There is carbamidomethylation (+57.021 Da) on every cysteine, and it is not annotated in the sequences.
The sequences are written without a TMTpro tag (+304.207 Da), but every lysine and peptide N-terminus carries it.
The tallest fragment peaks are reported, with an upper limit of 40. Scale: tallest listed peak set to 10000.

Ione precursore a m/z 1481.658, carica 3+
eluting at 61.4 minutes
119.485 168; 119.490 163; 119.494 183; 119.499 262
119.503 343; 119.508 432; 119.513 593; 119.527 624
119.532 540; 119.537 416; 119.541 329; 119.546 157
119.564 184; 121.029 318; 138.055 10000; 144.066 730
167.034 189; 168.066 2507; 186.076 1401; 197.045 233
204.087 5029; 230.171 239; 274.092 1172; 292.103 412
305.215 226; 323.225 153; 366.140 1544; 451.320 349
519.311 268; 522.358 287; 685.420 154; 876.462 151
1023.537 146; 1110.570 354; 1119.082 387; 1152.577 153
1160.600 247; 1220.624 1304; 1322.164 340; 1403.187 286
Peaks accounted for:
* 451.32 = y1 +K
* 522.36 = y2 +A
* 685.42 = y3 +Y
* 519.31 = b2 +VD
* 876.46 = b5 +LED
* 1023.54 = b6 +F
* 1152.58 = b7 +E
* 138.06 = ox HexNAc fragment
* 144.07 = ox HexNAc fragment
* 168.07 = ox HexNAc-2H2O
* 186.08 = ox HexNAc-H2O
* 204.09 = ox HexNAc
* 274.09 = ox NeuAc-H2O
* 292.10 = ox NeuAc
* 366.14 = ox HexHexNAc
* 1119.08 = Y0++
* 1220.62 = Y1++
* 1322.16 = Y2++
* 1403.19 = Y3++
* 305.22 = tag ion
Candidates, best first:
- VDLEDFEN[Glycan:HexNAc4Hex5NeuAc2]NTAYAK as its M+1 isotope	0.90
Elemental formula: C171[13C]14H291N25[15N]4O94; Monoisotopic mass: 4440.9233 Da; Explained intensity: 81%; Cleavages seen: 7 of 13; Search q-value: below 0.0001; Organism: Homo sapiens; Neutral mass: 4441.952 Da (M+1 peak)

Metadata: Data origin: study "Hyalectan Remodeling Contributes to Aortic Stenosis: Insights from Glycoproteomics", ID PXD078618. This one is from Homo sapiens. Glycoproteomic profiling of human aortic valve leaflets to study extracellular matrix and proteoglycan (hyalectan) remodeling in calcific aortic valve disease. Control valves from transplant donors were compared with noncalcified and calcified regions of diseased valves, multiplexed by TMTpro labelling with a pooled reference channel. Recorded for this sample: material: aortic valve leaflet; extract: guanidine HCl extract, glycopeptide enriched (HILIC-Z); multiplexed groups: control valve, noncalcified and calcified regions of diseased valve, pooled reference. Enzyme used for proteolysis: trypsin. How were the spectra acquired? On Orbitrap Ascend, using HCD.